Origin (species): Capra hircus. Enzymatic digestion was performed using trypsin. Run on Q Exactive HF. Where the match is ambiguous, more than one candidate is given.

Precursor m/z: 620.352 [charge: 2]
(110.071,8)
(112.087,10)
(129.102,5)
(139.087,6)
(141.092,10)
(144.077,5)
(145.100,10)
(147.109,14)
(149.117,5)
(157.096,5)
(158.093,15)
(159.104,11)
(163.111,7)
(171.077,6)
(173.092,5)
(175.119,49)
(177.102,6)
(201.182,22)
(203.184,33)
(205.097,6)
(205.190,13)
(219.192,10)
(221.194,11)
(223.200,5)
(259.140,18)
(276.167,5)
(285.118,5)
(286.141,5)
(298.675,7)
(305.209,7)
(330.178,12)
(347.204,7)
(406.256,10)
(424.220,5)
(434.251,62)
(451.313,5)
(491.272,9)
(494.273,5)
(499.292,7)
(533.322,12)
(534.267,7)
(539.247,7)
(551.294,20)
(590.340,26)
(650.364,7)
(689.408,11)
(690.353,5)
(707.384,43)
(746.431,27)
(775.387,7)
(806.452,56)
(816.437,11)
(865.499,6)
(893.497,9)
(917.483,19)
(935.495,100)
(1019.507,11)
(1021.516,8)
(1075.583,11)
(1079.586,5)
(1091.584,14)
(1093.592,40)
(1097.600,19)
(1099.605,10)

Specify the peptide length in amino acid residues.
Number of residues: 9.

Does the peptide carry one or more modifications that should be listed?
Yes, the peptide carries an iTRAQ 8-plex tag on the N-terminus.

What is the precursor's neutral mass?
1238.689 Da = 2 × (m/z − 1.00728).

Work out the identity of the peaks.
y1 = 175.119 | y2 = 276.167 | y3 = 347.204 | y4 = 494.273 | y5 = 551.294 | y6 = 650.364 | y7 = 707.384 | y8 = 806.452 | b1 = 434.251 | b2 = 533.322 | b3 = 590.340 | b4 = 689.408 | b5 = 746.431 | b6 = 893.497 | y1-NH3 = 158.093 | y2-NH3 = 259.140 | y3-NH3 = 330.178 | y5-NH3 = 534.267 | y7-NH3 = 690.353 | a1 = 406.256 | internal VG-CO = 129.102 | internal VG = 157.096 | internal AT = 173.092 | internal GF-CO = 177.102 | internal GF = 205.097 | R-NH3 immonium = 112.087

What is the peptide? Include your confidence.
[+304.2054]-EVGVGFATR
Posterior probability: 99%

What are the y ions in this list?
y1, y2, y3, y4, y5, y6, y7 and y8.